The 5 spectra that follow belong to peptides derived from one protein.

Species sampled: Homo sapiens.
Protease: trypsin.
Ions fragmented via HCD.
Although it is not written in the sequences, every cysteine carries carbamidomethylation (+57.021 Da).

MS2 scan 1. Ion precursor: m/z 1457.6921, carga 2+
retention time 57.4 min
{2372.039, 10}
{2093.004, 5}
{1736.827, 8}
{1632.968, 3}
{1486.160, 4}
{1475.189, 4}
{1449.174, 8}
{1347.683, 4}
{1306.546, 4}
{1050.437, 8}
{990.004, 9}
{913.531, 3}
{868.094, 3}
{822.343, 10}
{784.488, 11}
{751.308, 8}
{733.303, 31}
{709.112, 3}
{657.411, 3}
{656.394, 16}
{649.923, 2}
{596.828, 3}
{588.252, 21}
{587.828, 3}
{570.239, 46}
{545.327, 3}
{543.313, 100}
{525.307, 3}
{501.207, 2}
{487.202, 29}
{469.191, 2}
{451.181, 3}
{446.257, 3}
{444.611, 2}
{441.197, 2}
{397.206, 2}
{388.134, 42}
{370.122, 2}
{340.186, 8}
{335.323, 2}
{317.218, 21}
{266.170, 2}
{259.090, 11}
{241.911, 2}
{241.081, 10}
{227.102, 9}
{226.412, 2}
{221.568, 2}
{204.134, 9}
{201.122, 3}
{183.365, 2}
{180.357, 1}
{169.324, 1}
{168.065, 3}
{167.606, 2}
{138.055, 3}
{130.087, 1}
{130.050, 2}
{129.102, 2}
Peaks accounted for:
* 204.134 = y2
* 317.218 = y3
* 446.257 = y4
* 543.313 = y5
* 656.394 = y6
* 784.488 = y7
* 913.531 = y8
* 1347.683 = y12
* 1736.827 = y15
* 2093.004 = y18
* 130.050 = b1
* 259.090 = b2
* 388.134 = b3
* 487.202 = b4
* 588.252 = b5
* 751.308 = b6
* 822.343 = b7
* 1050.437 = b9
* 2372.039 = b20
* 129.102 = y1-H2O
* 130.087 = y1-NH3
* 525.307 = y5-H2O
* 241.081 = b2-H2O
* 370.122 = b3-H2O
* 469.191 = b4-H2O
* 570.239 = b5-H2O
* 733.303 = b6-H2O
* 1449.174 = prec-NH3^2
* 201.122 = int. VT
* 227.102 = int. PE
* 340.186 = int. IPE
* 397.206 = int. PEIG
* 451.181 = int. TYAD
Likeliest peptide: (+42.01)-SEEVTYADLQFQNSSEMEKIPEIGK
Conf.: 98%
Next best: none

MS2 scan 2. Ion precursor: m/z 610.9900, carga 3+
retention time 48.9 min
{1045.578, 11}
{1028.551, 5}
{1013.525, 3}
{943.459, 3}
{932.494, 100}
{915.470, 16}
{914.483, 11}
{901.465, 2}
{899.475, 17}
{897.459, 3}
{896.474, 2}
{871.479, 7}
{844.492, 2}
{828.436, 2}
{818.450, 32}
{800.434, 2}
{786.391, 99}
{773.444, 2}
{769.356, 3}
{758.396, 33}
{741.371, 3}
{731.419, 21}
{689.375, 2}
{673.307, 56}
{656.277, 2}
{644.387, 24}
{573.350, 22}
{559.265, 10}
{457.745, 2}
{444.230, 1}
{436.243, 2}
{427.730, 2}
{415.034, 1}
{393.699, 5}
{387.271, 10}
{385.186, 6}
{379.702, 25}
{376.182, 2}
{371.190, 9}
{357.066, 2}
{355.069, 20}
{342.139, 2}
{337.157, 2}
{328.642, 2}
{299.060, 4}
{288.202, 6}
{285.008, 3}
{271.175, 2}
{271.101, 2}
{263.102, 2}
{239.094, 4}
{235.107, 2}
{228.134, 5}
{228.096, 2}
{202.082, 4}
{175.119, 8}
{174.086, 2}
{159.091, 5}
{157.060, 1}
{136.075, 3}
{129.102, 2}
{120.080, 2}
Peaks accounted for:
* 175.119 = y1
* 288.202 = y2
* 387.271 = y3
* 573.350 = y4
* 644.387 = y5
* 731.419 = y6
* 818.450 = y7
* 932.494 = y8
* 1045.578 = y9
* 559.265 = b5
* 673.307 = b6
* 337.157 = b6^2
* 786.391 = b7
* 393.699 = b7^2
* 899.475 = b8
* 1013.525 = b9
* 271.175 = y2-NH3
* 800.434 = y7-H2O
* 914.483 = y8-H2O
* 915.470 = y8-NH3
* 457.745 = y8-H2O^2
* 1028.551 = y9-NH3
* 656.277 = b6-NH3
* 328.642 = b6-NH3^2
* 385.186 = b7-NH3^2
* 758.396 = a7
* 871.479 = a8
* 174.086 = int. NS-CO
* 202.082 = int. NS
* 228.134 = int. NI
* 159.091 = W immonium
Likeliest peptide: GMRVDNIINSSAWVIR
Conf.: 99%
Next best: none

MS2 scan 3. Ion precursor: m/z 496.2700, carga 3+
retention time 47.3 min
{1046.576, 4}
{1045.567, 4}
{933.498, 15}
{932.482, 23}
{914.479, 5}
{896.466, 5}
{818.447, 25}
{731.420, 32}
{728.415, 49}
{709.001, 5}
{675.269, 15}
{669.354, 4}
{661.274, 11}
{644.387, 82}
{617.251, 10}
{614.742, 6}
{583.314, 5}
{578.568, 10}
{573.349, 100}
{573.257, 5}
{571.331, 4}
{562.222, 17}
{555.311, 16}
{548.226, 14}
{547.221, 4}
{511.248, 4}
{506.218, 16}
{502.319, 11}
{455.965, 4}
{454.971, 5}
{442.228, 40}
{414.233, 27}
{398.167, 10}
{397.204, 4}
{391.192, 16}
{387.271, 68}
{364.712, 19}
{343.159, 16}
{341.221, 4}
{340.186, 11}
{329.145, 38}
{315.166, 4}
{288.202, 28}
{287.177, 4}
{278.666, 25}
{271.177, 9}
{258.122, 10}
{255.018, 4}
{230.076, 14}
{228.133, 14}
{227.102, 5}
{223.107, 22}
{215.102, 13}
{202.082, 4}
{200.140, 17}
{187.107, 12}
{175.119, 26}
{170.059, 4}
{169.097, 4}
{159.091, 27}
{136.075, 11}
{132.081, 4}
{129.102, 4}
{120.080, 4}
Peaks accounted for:
* 175.119 = y1
* 288.202 = y2
* 387.271 = y3
* 573.349 = y4
* 287.177 = y4^2
* 644.387 = y5
* 731.420 = y6
* 818.447 = y7
* 932.482 = y8
* 1045.567 = y9
* 215.102 = b2
* 329.145 = b3
* 442.228 = b4
* 555.311 = b5
* 669.354 = b6
* 271.177 = y2-NH3
* 278.666 = y4-NH3^2
* 914.479 = y8-H2O
* 187.107 = a2
* 414.233 = a4
* 200.140 = int. NI-CO
* 202.082 = int. NS
* 228.133 = int. NI
* 230.076 = int. DN
* 258.122 = int. AW
* 315.166 = int. INS
* 343.159 = int. DNI
* 159.091 = W immonium
* 1046.576 = y9+i
Likeliest peptide: VDNIINSSAWVIR
Conf.: 99%
Next best: none

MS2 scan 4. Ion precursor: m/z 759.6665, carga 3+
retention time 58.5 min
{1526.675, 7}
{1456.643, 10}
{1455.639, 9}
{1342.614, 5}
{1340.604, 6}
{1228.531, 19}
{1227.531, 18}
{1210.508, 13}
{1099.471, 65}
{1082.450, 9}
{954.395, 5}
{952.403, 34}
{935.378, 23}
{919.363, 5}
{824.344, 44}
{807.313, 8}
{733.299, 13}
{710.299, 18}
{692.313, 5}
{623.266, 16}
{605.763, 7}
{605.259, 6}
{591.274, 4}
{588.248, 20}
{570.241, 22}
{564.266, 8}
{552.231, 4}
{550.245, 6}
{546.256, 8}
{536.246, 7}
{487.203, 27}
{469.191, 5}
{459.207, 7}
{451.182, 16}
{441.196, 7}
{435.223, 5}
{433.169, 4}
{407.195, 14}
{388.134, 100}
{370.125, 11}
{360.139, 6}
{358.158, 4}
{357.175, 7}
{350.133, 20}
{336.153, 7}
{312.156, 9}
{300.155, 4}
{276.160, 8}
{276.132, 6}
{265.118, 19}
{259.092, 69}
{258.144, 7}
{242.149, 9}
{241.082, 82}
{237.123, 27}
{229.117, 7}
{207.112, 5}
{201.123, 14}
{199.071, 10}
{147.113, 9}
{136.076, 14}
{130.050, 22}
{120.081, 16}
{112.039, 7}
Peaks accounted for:
* 147.113 = y1
* 407.195 = y3
* 623.266 = y5
* 710.299 = y6
* 824.344 = y7
* 952.403 = y8
* 1099.471 = y9
* 550.245 = y9^2
* 1227.531 = y10
* 1340.604 = y11
* 1455.639 = y12
* 1526.675 = y13
* 130.050 = b1
* 259.092 = b2
* 388.134 = b3
* 487.203 = b4
* 588.248 = b5
* 258.144 = y2-H2O
* 605.259 = y5-H2O
* 807.313 = y7-NH3
* 935.378 = y8-NH3
* 1082.450 = y9-NH3
* 1210.508 = y10-NH3
* 241.082 = b2-H2O
* 370.125 = b3-H2O
* 469.191 = b4-H2O
* 570.241 = b5-H2O
* 733.299 = b6-H2O
* 919.363 = b8-H2O
* 360.139 = a3
* 459.207 = a4
* 201.123 = int. VT
* 229.117 = int. EV
* 237.123 = int. TY-CO
* 242.149 = int. LQ
* 265.118 = int. TY
* 276.132 = int. QF
* 300.155 = int. ADL
* 336.153 = int. TYA
* 350.133 = int. YAD
* 357.175 = int. DLQ
* 358.158 = int. EEV
* 435.223 = int. VTYA
* 451.182 = int. TYAD
* 120.081 = F immonium
* 136.076 = Y immonium
* 1228.531 = y10+i
* 1456.643 = y12+i
Likeliest peptide: (+42.01)-SEEVTYADLQFQNSSEMEK
Conf.: 99%
Next best: none

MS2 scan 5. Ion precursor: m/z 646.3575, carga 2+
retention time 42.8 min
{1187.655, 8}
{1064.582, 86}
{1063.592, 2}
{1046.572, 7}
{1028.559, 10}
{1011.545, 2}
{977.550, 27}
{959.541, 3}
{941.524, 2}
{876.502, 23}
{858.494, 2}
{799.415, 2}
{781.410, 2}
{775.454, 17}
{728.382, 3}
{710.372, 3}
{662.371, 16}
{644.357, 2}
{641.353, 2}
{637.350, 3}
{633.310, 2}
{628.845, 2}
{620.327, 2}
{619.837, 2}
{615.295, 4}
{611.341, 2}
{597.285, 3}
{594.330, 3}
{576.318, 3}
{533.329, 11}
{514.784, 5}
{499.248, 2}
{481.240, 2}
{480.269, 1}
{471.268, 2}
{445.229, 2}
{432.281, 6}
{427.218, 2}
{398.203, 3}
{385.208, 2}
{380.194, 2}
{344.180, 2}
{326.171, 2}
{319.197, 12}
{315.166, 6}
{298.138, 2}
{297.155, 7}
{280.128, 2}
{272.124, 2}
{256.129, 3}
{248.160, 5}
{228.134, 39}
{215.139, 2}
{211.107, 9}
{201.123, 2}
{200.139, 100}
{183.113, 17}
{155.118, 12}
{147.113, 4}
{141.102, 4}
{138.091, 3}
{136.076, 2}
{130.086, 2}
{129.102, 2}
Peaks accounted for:
* 147.113 = y1
* 248.160 = y2
* 319.197 = y3
* 432.281 = y4
* 533.329 = y5
* 662.371 = y6
* 775.454 = y7
* 876.502 = y8
* 977.550 = y9
* 1064.582 = y10
* 228.134 = b2
* 315.166 = b3
* 129.102 = y1-H2O
* 130.086 = y1-NH3
* 644.357 = y6-H2O
* 858.494 = y8-H2O
* 959.541 = y9-H2O
* 480.269 = y9-H2O^2
* 1046.572 = y10-H2O
* 211.107 = b2-NH3
* 297.155 = b3-H2O
* 298.138 = b3-NH3
* 398.203 = b4-H2O
* 499.248 = b5-H2O
* 200.139 = a2
* 637.350 = prec-H2O^2
* 183.113 = int. LS-H2O
* 201.123 = int. LS
* 215.139 = int. TL
* 326.171 = int. TLQ(+0.98)-H2O
* 344.180 = int. TLQ(+0.98)
* 445.229 = int. TTLQ(+0.98)
Likeliest peptide: NLSTTLQ(+0.98)TIATK
Conf.: 99%
Next best: none

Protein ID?
C-type lectin domain family 12 member A (CLEC12A, Q5QGZ9).

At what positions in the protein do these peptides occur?
SEEVTYADLQFQNSSEMEK (2-20), SEEVTYADLQFQNSSEMEKIPEIGK (2-26), NLSTTLQTIATK (105-116), GMRVDNIINSSAWVIR (202-217), VDNIINSSAWVIR (205-217).

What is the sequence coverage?
20% coverage, from 53 of 265 residues.